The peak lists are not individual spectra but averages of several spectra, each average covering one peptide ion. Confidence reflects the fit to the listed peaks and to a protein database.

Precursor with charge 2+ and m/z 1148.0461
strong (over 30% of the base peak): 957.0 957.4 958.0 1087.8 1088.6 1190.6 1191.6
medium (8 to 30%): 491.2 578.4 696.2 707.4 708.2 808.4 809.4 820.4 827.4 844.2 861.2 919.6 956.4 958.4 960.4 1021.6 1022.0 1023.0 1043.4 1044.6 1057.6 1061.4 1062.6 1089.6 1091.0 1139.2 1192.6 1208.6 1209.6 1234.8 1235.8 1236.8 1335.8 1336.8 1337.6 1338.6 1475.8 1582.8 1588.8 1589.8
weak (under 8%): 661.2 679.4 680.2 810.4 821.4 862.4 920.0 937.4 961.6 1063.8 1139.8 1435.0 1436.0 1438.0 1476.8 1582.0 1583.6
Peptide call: Q(pyro)AAEPSFM(ox)VTFPAVIESGSEAK (prob. 99%)
Mods: cyclisation to pyroglutamate on Q1 and oxidation on M8
Formula: C102H155N23O35S
Theoretical neutral mass: 2294.0777 Da
Intensity explained: 53%
Peak labels: 491.2 y5, 578.4 y6, 707.4 y7, 820.4 y8, 821.4 y8 M+1, 919.6 y9, 957.0 y18^2, 960.4 b9, 961.6 b9 M+1, 1021.6 y19^2, 1043.4 b10-H2O, 1044.6 b10-NH3, 1061.4 b10, 1062.6 b10 M+1, 1087.8 y11, 1139.2 parent-H2O^2, 1190.6 b11-H2O, 1191.6 b11-H2O M+1, 1208.6 b11, 1209.6 b11 M+1, 1234.8 y12, 1335.8 y13, 1336.8 y13 M+1, 1435.0 y14, 1436.0 y14 M+1, 1475.8 b14, 1476.8 b14 M+1, 1582.0 y15, 1588.8 b15

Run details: The biological source of the sample is Danio rerio. These are CID spectra. The fragment scans are low resolution (about ±0.5 m/z).